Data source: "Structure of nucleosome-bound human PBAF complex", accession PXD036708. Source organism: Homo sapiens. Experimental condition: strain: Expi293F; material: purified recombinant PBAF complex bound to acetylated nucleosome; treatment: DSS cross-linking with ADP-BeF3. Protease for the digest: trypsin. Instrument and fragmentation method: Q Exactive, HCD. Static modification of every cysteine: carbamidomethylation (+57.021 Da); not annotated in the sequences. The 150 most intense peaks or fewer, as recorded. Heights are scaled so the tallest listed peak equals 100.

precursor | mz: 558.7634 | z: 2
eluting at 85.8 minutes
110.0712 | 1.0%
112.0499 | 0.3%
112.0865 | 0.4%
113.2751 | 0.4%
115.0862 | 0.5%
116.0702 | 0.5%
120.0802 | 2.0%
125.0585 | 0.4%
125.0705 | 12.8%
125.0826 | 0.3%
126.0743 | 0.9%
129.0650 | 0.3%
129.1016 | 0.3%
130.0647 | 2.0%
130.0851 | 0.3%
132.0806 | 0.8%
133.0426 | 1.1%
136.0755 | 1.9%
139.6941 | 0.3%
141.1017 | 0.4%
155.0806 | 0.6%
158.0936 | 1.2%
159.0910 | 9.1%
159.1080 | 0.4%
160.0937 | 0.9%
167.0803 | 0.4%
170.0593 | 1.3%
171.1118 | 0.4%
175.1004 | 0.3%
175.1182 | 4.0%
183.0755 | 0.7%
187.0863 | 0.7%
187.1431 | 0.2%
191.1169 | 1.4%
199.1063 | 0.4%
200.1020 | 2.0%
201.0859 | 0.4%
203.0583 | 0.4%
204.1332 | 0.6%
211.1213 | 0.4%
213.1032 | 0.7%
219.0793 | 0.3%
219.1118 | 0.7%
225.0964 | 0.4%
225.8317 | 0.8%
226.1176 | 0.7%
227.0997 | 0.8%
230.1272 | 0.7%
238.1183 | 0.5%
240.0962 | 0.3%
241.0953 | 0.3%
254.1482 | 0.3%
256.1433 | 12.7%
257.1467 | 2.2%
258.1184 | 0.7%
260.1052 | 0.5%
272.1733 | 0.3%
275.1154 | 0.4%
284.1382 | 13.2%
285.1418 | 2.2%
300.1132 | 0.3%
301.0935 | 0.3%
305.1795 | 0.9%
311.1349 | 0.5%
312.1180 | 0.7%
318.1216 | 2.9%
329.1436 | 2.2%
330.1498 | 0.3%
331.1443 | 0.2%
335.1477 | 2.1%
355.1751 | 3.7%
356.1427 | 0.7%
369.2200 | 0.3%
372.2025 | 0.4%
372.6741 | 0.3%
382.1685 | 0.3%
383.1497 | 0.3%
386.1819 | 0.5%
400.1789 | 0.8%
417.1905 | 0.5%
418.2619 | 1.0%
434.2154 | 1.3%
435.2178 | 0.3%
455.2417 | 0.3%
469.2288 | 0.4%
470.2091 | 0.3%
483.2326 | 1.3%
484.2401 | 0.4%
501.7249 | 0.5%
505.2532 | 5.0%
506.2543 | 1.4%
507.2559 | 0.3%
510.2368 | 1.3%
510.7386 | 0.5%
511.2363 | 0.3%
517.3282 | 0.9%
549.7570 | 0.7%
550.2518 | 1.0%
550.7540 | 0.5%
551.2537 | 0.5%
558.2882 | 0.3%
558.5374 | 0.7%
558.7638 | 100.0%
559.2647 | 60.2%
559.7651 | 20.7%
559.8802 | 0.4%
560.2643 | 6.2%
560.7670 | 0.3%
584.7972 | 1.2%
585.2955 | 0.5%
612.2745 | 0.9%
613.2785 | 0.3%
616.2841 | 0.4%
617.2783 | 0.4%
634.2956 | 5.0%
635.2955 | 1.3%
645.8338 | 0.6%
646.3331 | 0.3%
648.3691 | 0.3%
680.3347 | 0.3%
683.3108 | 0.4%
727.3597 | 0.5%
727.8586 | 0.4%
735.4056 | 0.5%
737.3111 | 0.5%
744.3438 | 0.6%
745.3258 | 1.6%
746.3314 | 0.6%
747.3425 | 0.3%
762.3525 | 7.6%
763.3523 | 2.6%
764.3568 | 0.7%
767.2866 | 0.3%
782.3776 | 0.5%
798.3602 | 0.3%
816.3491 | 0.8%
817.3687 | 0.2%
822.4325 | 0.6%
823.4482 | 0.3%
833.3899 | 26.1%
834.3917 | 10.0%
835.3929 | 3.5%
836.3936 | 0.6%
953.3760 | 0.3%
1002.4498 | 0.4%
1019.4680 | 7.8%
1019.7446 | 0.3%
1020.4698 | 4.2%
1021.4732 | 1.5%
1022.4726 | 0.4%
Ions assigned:
y1 +R: 175.1182
y2 +C: 335.1477
y3 +V: 434.2154
y4 +A: 505.2532
y5 +E: 634.2956
y6 +Q: 762.3525
y7 +A: 833.3899
y8 +W: 1019.4680
y8^2: 510.2368
b2 +PW: 284.1382
b3 +A: 355.1751
b4 +Q: 483.2326
b5 +E: 612.2745
b6 +A: 683.3108
b7 +V: 782.3776
y1-NH3: 158.0936
y2-NH3: 318.1216
y3-NH3: 417.1905
y5-H2O: 616.2841
y6-H2O: 744.3438
y6-NH3: 745.3258
y6-H2O^2: 372.6741
y8-NH3: 1002.4498
y8-NH3^2: 501.7249
a2: 256.1433
prec-H2O^2: 549.7570
prec-NH3^2: 550.2518
prec^2: 558.7638
int. AV: 171.1118
int. EA-H2O: 183.0755
int. AQ: 200.1020
int. EA: 201.0859
int. VC: 260.1052
int. AQE-H2O: 311.1349
int. AQE: 329.1436
int. AVC: 331.1443
int. WAQ: 386.1819
int. AQEA: 400.1789
R-NH3 immonium: 112.0865
C(cam) immonium: 133.0426
W immonium: 159.0910
W immonium 13C: 160.0937
a2 13C: 257.1467
b2 13C: 285.1418
int. AQE 13C: 330.1498
y3 13C: 435.2178
b4 13C: 484.2401
y4 13C: 506.2543
y4 13C2: 507.2559
y8^2 13C: 510.7386
y8^2 13C2: 511.2363
prec-NH3^2 13C: 550.7540
prec-NH3^2 13C2: 551.2537
prec^2 13C: 559.2647
prec^2 13C2: 559.7651
prec^2 13C3: 560.2643
b5 13C: 613.2785
y5 13C: 635.2955
y6-NH3 13C: 746.3314
y6 13C: 763.3523
y6 13C2: 764.3568
y7 13C: 834.3917
y7 13C2: 835.3929
y7 13C3: 836.3936
y8 13C: 1020.4698
y8 13C2: 1021.4732
y8 13C3: 1022.4726
Candidate peptides:
1) PWAQEAVCR, 99%
Mods: only the fixed ones
Calculated mass: 1115.5182 Da
Error: -5.3 ppm
Share of listed intensity explained: 85%
Organism: Homo sapiens
Peptide ends: one end was not made by the enzyme
Residues whose order the peaks leave open: none